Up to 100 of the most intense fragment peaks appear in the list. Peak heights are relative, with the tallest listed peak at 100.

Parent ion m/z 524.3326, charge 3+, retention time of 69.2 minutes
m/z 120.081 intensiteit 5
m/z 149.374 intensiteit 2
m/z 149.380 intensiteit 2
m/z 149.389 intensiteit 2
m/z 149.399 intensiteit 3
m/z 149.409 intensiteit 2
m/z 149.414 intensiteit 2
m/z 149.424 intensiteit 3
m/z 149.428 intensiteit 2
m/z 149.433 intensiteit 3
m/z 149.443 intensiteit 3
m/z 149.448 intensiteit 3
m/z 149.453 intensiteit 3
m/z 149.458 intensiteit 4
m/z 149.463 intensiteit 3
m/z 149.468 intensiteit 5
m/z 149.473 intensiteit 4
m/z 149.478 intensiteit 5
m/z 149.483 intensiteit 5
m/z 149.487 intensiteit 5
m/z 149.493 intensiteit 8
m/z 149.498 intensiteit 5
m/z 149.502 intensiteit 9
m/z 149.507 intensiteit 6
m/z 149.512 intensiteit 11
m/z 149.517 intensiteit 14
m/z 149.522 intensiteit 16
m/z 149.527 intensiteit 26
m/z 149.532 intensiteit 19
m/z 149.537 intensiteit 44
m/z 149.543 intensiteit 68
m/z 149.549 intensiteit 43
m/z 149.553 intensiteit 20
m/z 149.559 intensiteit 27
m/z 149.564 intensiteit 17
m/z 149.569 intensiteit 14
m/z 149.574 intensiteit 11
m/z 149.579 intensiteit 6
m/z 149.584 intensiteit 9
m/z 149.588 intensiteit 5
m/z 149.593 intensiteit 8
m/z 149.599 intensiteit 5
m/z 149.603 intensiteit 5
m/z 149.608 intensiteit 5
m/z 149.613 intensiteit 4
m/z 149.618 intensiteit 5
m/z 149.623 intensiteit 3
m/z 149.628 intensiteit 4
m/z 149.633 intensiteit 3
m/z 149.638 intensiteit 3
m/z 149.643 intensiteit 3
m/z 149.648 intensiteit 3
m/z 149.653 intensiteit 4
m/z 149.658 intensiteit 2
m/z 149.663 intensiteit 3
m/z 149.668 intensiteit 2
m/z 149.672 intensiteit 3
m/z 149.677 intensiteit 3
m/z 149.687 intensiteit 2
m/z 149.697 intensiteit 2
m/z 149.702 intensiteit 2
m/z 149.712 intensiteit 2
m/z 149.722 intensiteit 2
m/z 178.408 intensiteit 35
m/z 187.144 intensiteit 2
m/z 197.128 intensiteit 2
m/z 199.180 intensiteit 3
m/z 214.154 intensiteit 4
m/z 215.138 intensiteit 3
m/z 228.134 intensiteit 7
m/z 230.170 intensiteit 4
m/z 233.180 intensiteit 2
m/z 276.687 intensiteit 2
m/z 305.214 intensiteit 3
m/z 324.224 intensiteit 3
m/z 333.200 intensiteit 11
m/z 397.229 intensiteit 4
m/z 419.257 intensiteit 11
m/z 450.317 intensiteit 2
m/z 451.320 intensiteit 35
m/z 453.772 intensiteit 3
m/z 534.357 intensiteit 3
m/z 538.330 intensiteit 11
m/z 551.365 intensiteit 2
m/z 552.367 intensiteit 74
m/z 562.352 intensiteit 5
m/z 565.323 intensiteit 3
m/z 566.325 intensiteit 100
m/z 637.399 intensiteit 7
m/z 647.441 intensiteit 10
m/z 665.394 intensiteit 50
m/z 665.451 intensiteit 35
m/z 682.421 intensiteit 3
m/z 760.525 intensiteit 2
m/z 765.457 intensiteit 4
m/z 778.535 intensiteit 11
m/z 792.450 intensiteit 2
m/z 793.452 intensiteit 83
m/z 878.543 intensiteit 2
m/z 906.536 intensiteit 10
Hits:
#1 [+304.2071]-GGFVQILTK[+304.2071] - confident, 99%
Mods: a TMTpro tag on the N-terminus and a TMTpro tag on K9 | Calculated monoisotopic mass: 1569.9740 Da | Precursor error: +1.3 ppm | Bond coverage: 7 of 8 | From protein: Zinc finger protein 407 (ZNF407, Q9C0G0) | Organism: Homo sapiens
Peak assignments:
566.325: b3
793.452: b5
552.367: y2
665.394: b4
665.451: y3
451.320: y1
538.330: a3
778.535: y4
419.257: b2
647.441: y3-H2O
906.536: b6
637.399: a4
228.134: int VQ
120.081: immonium F
765.457: a5
305.214: intact tag
534.357: y2-H2O
324.224: y3-H2O++
215.138: int LT
187.144: int LT-CO
197.128: int LT-H2O
878.543: a6
760.525: y4-H2O
276.687: y2++

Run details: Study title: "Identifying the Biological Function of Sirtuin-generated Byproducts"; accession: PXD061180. Sample organism: Homo sapiens. Experimental condition: strain: HCT116; material: cell lysate; extract: soluble fraction after 48-58 °C heat gradient; multiplexed treatments: water control, O-acetyl-ADP-ribose, ADP-ribose, nicotinamide, NAD, AMP (1 mM each). Proteolytic enzyme: trypsin. Tandem mass spectra were obtained on Orbitrap Fusion Lumos by means of HCD fragmentation.